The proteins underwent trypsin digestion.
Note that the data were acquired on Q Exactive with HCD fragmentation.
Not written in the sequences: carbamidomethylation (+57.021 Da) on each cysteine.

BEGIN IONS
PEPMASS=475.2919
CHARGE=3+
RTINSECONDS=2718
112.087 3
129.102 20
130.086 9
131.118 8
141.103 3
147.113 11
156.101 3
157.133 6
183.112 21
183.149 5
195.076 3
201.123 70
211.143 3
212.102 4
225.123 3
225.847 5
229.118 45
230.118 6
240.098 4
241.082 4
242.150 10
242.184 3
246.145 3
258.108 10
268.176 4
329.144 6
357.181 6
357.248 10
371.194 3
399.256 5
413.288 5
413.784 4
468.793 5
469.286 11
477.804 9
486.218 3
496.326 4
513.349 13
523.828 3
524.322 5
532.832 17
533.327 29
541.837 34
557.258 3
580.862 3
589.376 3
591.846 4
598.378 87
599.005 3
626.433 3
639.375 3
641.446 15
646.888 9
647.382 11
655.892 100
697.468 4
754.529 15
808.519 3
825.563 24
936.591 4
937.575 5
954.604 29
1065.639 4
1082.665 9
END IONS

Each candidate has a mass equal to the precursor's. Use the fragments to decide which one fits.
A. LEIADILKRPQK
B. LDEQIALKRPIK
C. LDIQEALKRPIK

Candidate C. b and y ions matched: 3 for A, 12 for B and 15 for C.

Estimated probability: 0.99
Peak identities: 655.892 -> y11²⁺; 598.378 -> y10²⁺; 201.123 -> a2; 229.118 -> b2; 541.837 -> y9²⁺; 533.327 -> y9-NH3²⁺; 954.604 -> y8; 825.563 -> y7; 129.102 -> y1-H2O; 532.832 -> y9-H2O²⁺; 754.529 -> y6; 641.446 -> y5; 513.349 -> y4; 469.286 -> prec-H2O³⁺; 647.382 -> y11-NH3²⁺; 147.113 -> y1; 357.248 -> y3; 242.150 -> int. IQ; 258.108 -> int. QE; 646.888 -> y11-H2O²⁺; 477.804 -> y8²⁺; 130.086 -> y1-NH3; 1082.665 -> y9; 329.144 -> int. QEA; 399.256 -> y10³⁺; 183.149 -> int. PI-CO; 937.575 -> y8-NH3; 413.288 -> y7²⁺; 240.098 -> int. QE-H2O; 496.326 -> y4-NH3; 1065.639 -> y9-NH3; 936.591 -> y8-H2O; 486.218 -> int. DIQE; 589.376 -> y10-H2O²⁺; 371.194 -> int. IQE; 112.087 -> imm(R-NH3); 211.143 -> int. PI; 639.375 -> b11²⁺; 242.184 -> y2-H2O